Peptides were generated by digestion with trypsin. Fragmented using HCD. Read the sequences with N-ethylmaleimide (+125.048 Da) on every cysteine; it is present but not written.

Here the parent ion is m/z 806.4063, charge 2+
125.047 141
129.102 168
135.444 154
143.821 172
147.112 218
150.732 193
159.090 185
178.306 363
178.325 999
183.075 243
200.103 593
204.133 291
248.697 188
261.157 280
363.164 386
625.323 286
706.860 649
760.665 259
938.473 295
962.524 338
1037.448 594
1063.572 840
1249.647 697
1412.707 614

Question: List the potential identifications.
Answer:
1) AQYWTYRPVGWGK | 0.99

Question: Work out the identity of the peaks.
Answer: 147.112: y1 | 204.133: y2 | 962.524: y8 | 1063.572: y9 | 1249.647: y10 | 625.323: y10 2+ | 1412.707: y11 | 706.860: y11 2+ | 200.103: b2 | 363.164: b3 | 129.102: y1-H2O | 183.075: b2-NH3 | 159.090: imm(W)